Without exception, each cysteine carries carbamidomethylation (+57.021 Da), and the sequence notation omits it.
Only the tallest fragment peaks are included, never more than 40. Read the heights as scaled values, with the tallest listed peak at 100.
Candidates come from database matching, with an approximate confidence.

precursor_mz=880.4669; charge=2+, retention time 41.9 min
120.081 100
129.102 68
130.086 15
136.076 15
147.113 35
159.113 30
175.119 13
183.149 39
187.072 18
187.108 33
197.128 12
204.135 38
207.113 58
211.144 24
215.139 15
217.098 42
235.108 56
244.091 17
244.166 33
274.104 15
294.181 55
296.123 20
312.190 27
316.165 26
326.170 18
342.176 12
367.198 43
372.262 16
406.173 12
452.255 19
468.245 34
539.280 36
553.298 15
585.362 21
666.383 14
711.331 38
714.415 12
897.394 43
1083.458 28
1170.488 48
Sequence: DTPLTLNYQVQDKPK
Assignment confidence: 0.90
Modifications: none
Monoisotopic mass: 1758.9152 Da
Cleavages seen: 4 of 14
Measured neutral mass: 1758.919 Da
Ion assignments:
- y1-H2O, 129.102
- y1-NH3, 130.086
- imm. Y, 136.076
- y1, 147.113
- y2, 244.166
- b3-H2O, 296.123
- y3, 372.262
- y6, 714.415

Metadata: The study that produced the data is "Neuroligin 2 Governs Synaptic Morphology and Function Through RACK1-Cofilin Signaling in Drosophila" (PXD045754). The sample is from Drosophila melanogaster. Conditions of this sample: extract: affinity pull-down. The protein sample was treated with trypsin for digestion. Fragmentation: HCD; instrument: Q Exactive.